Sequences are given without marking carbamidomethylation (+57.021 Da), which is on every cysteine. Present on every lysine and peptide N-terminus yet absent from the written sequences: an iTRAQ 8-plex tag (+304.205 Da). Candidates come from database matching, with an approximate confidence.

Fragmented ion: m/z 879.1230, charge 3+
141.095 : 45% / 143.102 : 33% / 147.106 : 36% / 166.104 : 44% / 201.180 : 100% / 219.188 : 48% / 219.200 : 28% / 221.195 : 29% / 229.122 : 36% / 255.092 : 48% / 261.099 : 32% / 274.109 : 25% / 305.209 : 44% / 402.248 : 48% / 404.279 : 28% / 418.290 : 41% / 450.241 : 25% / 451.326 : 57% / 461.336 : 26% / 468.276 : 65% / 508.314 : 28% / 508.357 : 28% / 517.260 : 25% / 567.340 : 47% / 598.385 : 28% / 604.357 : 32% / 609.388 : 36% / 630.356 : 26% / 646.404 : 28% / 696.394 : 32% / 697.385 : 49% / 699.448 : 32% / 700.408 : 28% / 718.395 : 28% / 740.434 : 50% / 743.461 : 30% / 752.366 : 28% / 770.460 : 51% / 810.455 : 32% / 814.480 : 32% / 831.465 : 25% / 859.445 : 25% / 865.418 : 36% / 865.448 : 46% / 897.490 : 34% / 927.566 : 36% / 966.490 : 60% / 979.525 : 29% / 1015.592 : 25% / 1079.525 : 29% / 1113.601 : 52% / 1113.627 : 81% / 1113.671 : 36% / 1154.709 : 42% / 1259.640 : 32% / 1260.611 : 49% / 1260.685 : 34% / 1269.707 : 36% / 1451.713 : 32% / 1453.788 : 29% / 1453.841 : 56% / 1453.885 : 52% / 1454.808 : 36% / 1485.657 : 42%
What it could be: {"ADCTITMADSDLLALMTGK": "90%"}
Modifications: only the fixed ones | Chemical formula: C97[13C]14H191N27[15N]2O37S3 | Intensity explained: 16% | Source protein: Sterol carrier protein 2 (SCP2, A0ABI7ZBT2) | Residues: 508-526 | Neutral mass: 2634.347 Da
Explained peaks: {"y1": 451.33, "y8-NH3++": 567.34, "y3": 609.39, "y4": 740.43, "b4": 752.37, "b5": 865.45, "b6": 966.49, "b7-H2O": 1079.53, "b11": 1485.66}

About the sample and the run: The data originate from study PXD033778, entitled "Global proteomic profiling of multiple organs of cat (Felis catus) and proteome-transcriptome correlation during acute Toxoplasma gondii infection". Source species: Felis catus. The digesting enzyme was trypsin. Instrument for these spectra: TripleTOF 5600.